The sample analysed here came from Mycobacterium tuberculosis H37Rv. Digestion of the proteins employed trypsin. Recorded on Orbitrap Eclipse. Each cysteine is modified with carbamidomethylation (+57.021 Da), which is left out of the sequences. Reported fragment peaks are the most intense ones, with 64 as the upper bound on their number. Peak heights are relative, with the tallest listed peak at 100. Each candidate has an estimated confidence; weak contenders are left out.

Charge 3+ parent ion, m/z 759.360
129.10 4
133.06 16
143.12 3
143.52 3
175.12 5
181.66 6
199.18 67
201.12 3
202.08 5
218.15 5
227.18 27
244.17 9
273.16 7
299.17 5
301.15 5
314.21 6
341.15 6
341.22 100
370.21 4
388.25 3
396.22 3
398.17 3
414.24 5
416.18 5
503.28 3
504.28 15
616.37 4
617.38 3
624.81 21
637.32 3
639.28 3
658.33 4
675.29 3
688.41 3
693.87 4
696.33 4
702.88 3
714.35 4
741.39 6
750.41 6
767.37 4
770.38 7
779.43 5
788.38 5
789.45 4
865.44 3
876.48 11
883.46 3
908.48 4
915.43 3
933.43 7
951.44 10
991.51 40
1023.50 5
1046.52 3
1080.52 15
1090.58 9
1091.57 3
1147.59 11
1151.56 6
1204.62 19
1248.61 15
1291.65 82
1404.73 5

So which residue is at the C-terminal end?
Lysine (K)

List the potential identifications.
  AVQAADASAAGDPAGDEYLDAVAK (prob. 0.99)

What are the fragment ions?
y12^2 624.81
y12 1248.61
y10 1080.52
y11 1151.56
y9 1023.50
y7 779.43
y2 218.15
b3 299.17
b4 370.21
y8 908.48
y1-H2O 129.10
b9-H2O 767.37
b8 714.35
y6 616.37
b8-H2O 696.33
y4 388.25
a2 143.12
y2-NH3 201.12
y5 503.28
Likely co-fragmented peptide: ILSGGVDSTALYPPK (2+), giving b2 227.18, y2 244.17, b3 314.21, y3 341.22, y4 504.28, y8 876.48, y9 991.51, y10 1090.58, y12 1204.62, y13 1291.65